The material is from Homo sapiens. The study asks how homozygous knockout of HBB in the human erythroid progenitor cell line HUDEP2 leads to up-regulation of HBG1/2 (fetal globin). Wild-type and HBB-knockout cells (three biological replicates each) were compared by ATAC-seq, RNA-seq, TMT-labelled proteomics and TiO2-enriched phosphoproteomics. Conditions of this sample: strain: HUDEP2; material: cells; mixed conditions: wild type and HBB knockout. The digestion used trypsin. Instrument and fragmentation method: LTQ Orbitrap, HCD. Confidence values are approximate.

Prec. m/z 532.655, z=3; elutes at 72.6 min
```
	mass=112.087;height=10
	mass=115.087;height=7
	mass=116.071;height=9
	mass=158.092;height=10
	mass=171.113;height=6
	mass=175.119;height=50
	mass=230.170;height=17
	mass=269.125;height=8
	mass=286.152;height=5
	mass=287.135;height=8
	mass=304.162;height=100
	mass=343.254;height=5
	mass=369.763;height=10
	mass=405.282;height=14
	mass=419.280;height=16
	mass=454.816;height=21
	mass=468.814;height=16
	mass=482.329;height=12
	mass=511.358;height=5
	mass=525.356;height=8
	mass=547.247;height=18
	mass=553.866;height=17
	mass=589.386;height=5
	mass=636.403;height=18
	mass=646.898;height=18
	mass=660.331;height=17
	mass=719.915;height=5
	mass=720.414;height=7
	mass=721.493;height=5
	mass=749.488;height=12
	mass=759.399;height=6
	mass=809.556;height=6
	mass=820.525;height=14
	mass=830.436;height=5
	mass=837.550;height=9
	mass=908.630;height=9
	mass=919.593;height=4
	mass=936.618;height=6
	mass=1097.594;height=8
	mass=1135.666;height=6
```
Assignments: {"175.119": "y(1)", "304.162": "y(2)", "547.247": "y(5)", "660.331": "y(6)", "759.399": "y(7)", "830.436": "y(8)", "1097.594": "y(11)", "343.254": "b(1)", "837.550": "b(6)", "419.280": "b(6)^2", "936.618": "b(7)", "468.814": "b(7)^2", "525.356": "b(8)^2", "553.866": "b(9)^2", "589.386": "b(10)^2", "646.898": "b(11)^2", "158.092": "y(1)-NH3", "286.152": "y(2)-H2O", "287.135": "y(2)-NH3", "482.329": "b(2)-NH3", "636.403": "b(4)-NH3", "749.488": "b(5)-NH3", "820.525": "b(6)-NH3", "919.593": "b(7)-NH3", "809.556": "a(6)", "908.630": "a(7)", "171.113": "int. GL", "112.087": "immonium R-NH3", "230.170": "cleaved tag"}
Peptide: (tmt)-LRPGLAVLGADER
How sure: very high
Species: Homo sapiens